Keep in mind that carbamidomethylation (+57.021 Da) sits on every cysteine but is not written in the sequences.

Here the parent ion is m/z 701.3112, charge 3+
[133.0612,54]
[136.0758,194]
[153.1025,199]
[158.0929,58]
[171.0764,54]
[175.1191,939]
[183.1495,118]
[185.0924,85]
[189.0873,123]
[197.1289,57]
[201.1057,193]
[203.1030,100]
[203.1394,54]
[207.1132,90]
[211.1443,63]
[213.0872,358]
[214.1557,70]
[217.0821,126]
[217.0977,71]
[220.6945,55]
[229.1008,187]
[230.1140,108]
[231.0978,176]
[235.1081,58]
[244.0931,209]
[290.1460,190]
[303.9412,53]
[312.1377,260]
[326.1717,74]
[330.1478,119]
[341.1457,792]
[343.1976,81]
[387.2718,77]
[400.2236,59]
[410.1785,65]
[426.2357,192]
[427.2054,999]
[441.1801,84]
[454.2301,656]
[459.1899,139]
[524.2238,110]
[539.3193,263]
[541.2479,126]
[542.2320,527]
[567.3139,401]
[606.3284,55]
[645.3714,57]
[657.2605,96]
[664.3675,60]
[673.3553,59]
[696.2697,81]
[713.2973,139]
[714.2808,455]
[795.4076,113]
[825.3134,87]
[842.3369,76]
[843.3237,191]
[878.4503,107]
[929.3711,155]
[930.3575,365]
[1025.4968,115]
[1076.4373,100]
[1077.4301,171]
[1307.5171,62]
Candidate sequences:
  LPDQLPMTEFSEGDN[Deamidated]HDR | 95%
Modifications: deamidation on N15
Precursor mass error: +2.8 ppm
Share of listed intensity explained: 83%
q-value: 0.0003
Protein: Clusterin (CLU, Q29482)
Neutral mass: 2100.912 Da
Ions assigned:
ion	m/z
y1-NH3	158.0929
y1	175.1191
a2	183.1495
PD-CO internal	185.0924
SE-CO internal	189.0873
PM-CO internal	201.1057
TE-CO internal	203.1030
FS-CO internal	207.1132
b2	211.1443
PD internal	213.0872
SE internal	217.0821
FS-H2O internal	217.0977
PM internal	229.1008
TE internal	231.0978
FS internal	235.1081
DQ internal	244.0931
y2	290.1460
PMT-H2O internal	312.1377
b3	326.1717
PMT internal	330.1478
PDQ internal	341.1457
y3-NH3	410.1785
a4	426.2357
y3	427.2054
b4	454.2301
PMTE internal	459.1899
y4-H2O	524.2238
a5	539.3193
y4	542.2320
b5	567.3139
y5	657.2605
b6	664.3675
y6-H2O	696.2697
y6	714.2808
b7	795.4076
y7-H2O	825.3134
y7	843.3237
b8-H2O	878.4503
y8	930.3575
b9	1025.4968
y9	1077.4301
y11	1307.5171

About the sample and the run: Sample: Equus caballus. Experimental condition: material: synovial fluid; health: osteochondrosis; extract: ProteoMiner low-abundance protein enrichment, on-bead tryptic digest. Digestion was done with trypsin. These spectra were measured on Q Exactive.